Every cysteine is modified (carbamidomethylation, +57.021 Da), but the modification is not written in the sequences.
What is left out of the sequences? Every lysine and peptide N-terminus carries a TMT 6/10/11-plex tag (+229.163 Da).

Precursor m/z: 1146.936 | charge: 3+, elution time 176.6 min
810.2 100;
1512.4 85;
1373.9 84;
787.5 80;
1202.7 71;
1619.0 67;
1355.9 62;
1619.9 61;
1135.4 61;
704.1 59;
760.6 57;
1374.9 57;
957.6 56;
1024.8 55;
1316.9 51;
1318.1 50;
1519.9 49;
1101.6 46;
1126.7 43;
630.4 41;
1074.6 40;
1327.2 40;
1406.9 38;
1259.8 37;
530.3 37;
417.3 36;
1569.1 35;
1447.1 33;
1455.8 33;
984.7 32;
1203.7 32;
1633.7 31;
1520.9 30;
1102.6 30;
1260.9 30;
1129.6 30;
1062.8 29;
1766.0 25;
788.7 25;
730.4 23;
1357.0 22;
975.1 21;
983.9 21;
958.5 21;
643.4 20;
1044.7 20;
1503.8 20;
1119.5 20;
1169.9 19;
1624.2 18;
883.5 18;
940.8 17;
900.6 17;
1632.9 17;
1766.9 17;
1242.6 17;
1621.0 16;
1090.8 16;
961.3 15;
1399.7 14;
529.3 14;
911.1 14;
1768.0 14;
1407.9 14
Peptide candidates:
- LADNCTGLQGFLVFNSVGGGTGSGLGSLLLER [almost certain, 99%]
Calculated mass: 3437.7816 Da; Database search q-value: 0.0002; Organism: Paratrimastix pyriformis
Marked peaks:
- y3, 417.3
- b3, 529.3
- y4, 530.3
- y13 2+ or b10 2+, 630.4
- b4 or y5, 643.4
- y6, 730.4
- y7, 787.5
- y7 M+1, 788.7
- b14 2+ or y8-NH3, 883.5
- y8, 900.6
- y19 2+, 911.1
- b15 2+ or y9-NH3, 940.8
- y9, 957.6
- y9 M+1, 958.5
- b16-H2O 2+, 975.1
- b17-H2O 2+, 1024.8
- y10, 1044.7
- b8, 1074.6
- y22 2+ or b19 2+, 1090.8
- y11, 1101.6
- y11 M+1, 1102.6
- y23 2+ or b20 2+, 1119.5
- b21 2+, 1169.9
- y12 or b9, 1202.7
- b10-NH3 or y13-NH3, 1242.6
- y13 or b10, 1259.8
- y14, 1316.9
- y15, 1373.9
- y15 M+1, 1374.9
- b11, 1406.9
- b11 M+1, 1407.9
- b12, 1519.9
- b12 M+1, 1520.9
- b13, 1619.0
- b13 M+1, 1619.9
- b31-H2O 2+, 1624.2
- b31 2+, 1632.9
- b14, 1766.0
- b14 M+1, 1766.9

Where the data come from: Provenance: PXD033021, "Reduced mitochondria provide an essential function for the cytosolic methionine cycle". This sample is of Paratrimastix pyriformis origin. Experimental condition: material: cells; tmt channels: differential centrifugation subcellular fractions (LOPIT). Proteolysis was carried out with trypsin. Instrument: Orbitrap Fusion (fragmentation by CID). Fragment masses are of low resolution, good to about 0.5 m/z.